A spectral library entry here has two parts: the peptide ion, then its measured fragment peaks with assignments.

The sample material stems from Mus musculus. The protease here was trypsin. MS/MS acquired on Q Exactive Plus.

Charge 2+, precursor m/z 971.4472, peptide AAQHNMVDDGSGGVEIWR
175.119 362 y(1)
249.098 84
252.108 264 HN internal
361.198 239 y(2)
380.204 442 a(4)
408.197 410 b(4)
474.282 233 y(3)
477.220 87
494.245 62 a(5)
505.214 114 b(5)-NH3
522.238 591 b(5)
603.320 81 y(4)
653.280 390 b(6)
712.278 69
735.322 78 b(7)-NH3
752.352 224 b(7)
754.357 76
759.416 117 y(6)
816.430 224 y(7)
827.364 64 y(15)-H2O++
827.871 85 y(15)-NH3++
836.377 539 y(15)++
867.378 116 b(8)
891.401 283 y(16)-H2O++
953.929 97
960.489 999 y(9)
961.481 423
962.448 67 p-H2O++
962.937 447 p-NH3++
982.404 263 b(9)
1075.513 665 y(10)
1190.541 927 y(11)
1215.615 92
1289.606 659 y(12)
1339.545 92 b(14)
1420.649 710 y(13)
1517.661 193 y(14)-NH3
1534.682 850 y(14)
1609.637 75
1671.745 285 y(15)
Probability: 0.99

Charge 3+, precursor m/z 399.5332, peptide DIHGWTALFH
86.097 347 immonium L/I
88.040 77 a(1)
97.065 98
99.044 50
109.065 68
110.071 723 immonium H
111.081 49
113.059 60
115.076 92
120.081 306 immonium F
121.101 58
123.080 147
125.060 54
130.065 804
137.096 65
139.075 110
153.091 65
156.076 999 y(1)
157.133 53 AL-CO internal
169.086 215
173.092 31 TA internal
179.106 138
185.128 80 AL internal
195.087 69 HG internal
199.072 147
201.123 166 a(2)
251.150 51 IH internal
282.179 50
285.134 105 y(2)-H2O
291.144 62
299.162 31
303.144 313 y(2)
348.165 64 b(3)-H2O
366.176 194 b(3)
416.230 140 y(3)
423.197 109 b(4)
486.269 47
487.266 121 y(4)
563.255 110
692.315 72 b(6)-H2O
Probability: 0.99

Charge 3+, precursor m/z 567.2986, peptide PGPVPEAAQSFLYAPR
120.081 633 immonium F
136.075 157 immonium Y
155.081 126 b(2)
169.133 172
175.119 98 y(1)
199.107 59 PE-CO internal
207.112 138 SF-CO internal
227.102 119 PE internal
233.164 70
235.107 65 SF internal
252.134 99 b(3)
255.145 288 y(2)-NH3
272.171 225 y(2)
298.139 150 PEA internal
323.207 423 a(4)
324.671 76
326.180 65 y(3)-NH3
343.208 257 y(3)
351.202 614 b(4)
369.176 97 PEAA internal
386.202 82
458.728 70
497.233 156 PEAAQ internal
506.271 999 y(4)
557.832 129
577.297 210 b(6)
584.265 69 PEAAQS internal
619.355 676 y(5)
648.334 268 b(7)
719.371 167 b(8)
766.423 335 y(6)
847.429 85 b(9)
853.454 495 y(7)
904.535 56
905.536 95
916.451 109 b(10)-H2O
934.465 96 b(10)
964.488 105 y(8)-NH3
981.518 137 y(8)
1081.530 74 b(11)
Probability: 0.99

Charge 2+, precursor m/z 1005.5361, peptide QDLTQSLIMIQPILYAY
182.081 172 y(1)
183.149 986
207.112 500
211.144 922
235.108 430 y(2)-H2O
242.150 143
245.131 144
249.159 356
253.118 217 y(2)
277.154 215
324.228 999 PIL internal
339.201 374 IQP internal
348.191 155 LYA internal
357.178 137 b(3)
373.193 372 MIQ internal
407.265 152
435.260 215
440.211 350 b(4)-H2O
441.198 155 b(4)-NH3
458.225 149 b(4)
487.285 142
515.765 133
558.334 197
572.305 221
598.326 153
638.281 135
655.302 152 b(6)-H2O
673.317 162 b(6)
739.402 159 y(6)
768.391 185 b(7)-H2O
786.408 163 b(7)
849.455 219
881.467 133 b(8)-H2O
882.465 152 b(8)-NH3
899.478 719 b(8)
1012.517 220 b(9)-H2O
1013.508 176 b(9)-NH3
1030.528 383 b(9)
1143.612 226 b(10)
1271.667 183 b(11)
Probability: 0.99

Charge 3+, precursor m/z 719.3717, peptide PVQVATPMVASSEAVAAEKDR
169.133 806 a(2)
175.119 286 y(1)
185.164 999
197.128 350 b(2)
200.139 158 VQ-CO internal
213.159 387
217.081 215 SE internal
228.133 282 VQ internal
229.100 254 PM internal
325.186 968 b(3)
328.167 269 PMV internal
399.204 141 PMVA internal
408.224 150
418.239 158 y(3)
424.254 250 b(4)
462.253 154
495.295 175 b(5)
523.252 241
578.328 213 b(6)-H2O
596.340 248 b(6)
618.318 367 y(5)
638.278 346
666.839 142 y(13)++
689.358 734 y(6)
751.357 256
780.887 728 y(15)++
788.426 509 y(7)
824.432 302 b(8)
831.414 211 y(16)++
859.461 477 y(8)
880.404 279
988.504 286 y(9)
1009.443 335
1075.532 379 y(10)
1138.485 177
1162.566 695 y(11)
1225.520 900
1233.604 717 y(12)
1332.671 263 y(13)
1560.773 421 y(15)
Probability: 0.99